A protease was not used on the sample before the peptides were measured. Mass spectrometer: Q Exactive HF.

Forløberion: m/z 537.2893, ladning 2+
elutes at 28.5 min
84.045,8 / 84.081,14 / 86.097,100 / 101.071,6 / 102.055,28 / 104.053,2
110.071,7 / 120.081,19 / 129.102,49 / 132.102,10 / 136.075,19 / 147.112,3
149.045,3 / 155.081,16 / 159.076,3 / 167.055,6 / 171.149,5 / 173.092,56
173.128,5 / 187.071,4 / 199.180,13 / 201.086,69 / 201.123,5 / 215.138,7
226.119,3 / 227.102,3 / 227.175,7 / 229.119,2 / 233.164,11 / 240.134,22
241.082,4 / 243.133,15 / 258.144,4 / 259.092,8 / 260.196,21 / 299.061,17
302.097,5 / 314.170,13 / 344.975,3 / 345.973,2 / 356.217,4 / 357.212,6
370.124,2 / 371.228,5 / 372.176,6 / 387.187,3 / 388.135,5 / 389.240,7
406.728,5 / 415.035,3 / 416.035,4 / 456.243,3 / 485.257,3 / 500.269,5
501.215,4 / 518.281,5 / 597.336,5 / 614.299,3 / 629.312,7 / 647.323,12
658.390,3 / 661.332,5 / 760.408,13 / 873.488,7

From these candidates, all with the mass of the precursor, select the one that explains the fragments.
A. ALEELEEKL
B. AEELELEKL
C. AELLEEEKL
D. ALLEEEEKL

AELLEEEKL, option C.

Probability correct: 99%
Peaks accounted for:
86.10 → immonium L/I
201.09 → b2
173.09 → a2
102.06 → immonium E
240.13 → internal-EK-18
260.20 → y2
243.13 → internal-EL
84.08 → immonium K-17
760.41 → y6
314.17 → b3
199.18 → internal-LL-28
647.32 → y5
132.10 → y1
259.09 → internal-EE
84.05 → immonium E-18
873.49 → y7
227.18 → internal-LL
389.24 → y3
215.14 → internal-EL-28
629.31 → y5-18
372.18 → internal-LEE
518.28 → y4
371.23 → y3-18
388.14 → internal-EEE
500.27 → y4-18
501.22 → internal-LEEE
356.22 → internal-ELL
258.14 → internal-EK
241.08 → internal-EE-18
485.26 → internal-ELLE
387.19 → internal-EEK
370.12 → internal-EEE-18